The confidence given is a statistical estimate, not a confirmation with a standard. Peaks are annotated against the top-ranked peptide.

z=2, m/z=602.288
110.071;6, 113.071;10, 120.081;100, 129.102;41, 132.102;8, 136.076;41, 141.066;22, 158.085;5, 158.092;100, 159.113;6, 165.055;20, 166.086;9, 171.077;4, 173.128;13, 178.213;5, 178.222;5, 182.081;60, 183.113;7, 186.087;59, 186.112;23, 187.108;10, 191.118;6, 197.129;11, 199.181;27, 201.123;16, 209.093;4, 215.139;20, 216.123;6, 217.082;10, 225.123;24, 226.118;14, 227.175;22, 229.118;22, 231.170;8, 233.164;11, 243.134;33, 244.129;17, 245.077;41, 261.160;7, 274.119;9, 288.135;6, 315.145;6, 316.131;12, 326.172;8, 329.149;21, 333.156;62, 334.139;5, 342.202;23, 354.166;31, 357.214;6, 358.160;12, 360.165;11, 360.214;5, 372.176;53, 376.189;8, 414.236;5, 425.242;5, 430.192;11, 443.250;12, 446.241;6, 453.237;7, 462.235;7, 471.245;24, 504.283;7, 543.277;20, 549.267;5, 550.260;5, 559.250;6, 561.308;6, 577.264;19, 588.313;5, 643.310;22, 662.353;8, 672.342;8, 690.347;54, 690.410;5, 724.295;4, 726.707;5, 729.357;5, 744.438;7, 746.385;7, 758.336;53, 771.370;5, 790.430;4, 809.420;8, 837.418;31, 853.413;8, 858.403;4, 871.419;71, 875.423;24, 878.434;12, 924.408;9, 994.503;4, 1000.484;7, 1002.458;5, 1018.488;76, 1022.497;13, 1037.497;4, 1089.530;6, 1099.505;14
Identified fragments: [(182.081, "y1 +Y"), (329.149, "y2 +F"), (643.310, "y5 +KGE"), (758.336, "y6 +D"), (871.419, "y7 +L"), (1018.488, "y8 +F"), (1089.530, "y9 +A"), (186.087, "b2 +NA"), (333.156, "b3 +F"), (446.241, "b4 +L"), (746.385, "b7 +DKG"), (875.423, "b8 +E"), (1022.497, "b9 +F"), (853.413, "y7-H2O"), (1000.484, "y8-H2O"), (315.145, "b3-H2O"), (316.131, "b3-NH3"), (672.342, "b6-NH3"), (729.357, "b7-NH3"), (858.403, "b8-NH3"), (158.092, "a2"), (994.503, "a9"), (201.123, "int. LD-CO"), (229.118, "int. LD"), (233.164, "int. FL-CO"), (244.129, "int. DK"), (261.160, "int. FL"), (334.139, "int. GEF"), (357.214, "int. LDK"), (376.189, "int. FLD"), (414.236, "int. LDKG"), (430.192, "int. DKGE"), (462.235, "int. KGEF"), (504.283, "int. FLDK"), (120.081, "immonium F"), (136.076, "immonium Y")]
Best hit: NAFLDKGEFY
Estimated probability: 99%
Elemental formula: C57H78N12O17; Theoretical neutral mass: 1202.5608 Da; Matched intensity: 51%; Cleavages seen: 8 of 9; From protein: Ceruloplasmin (CP, P00450); Species: Homo sapiens; Neutral mass: 1202.561 Da; Residues the ladder does not order: K6-G7

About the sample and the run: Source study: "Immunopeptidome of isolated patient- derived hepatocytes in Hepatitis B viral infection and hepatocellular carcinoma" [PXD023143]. The sample derives from Homo sapiens. Conditions of this sample: extract: HLA-I bound peptides (immunoprecipitation). The peptides under study were measured in the absence of a protease digestion step. Recorded with HCD fragmentation (instrument: Orbitrap Fusion Lumos).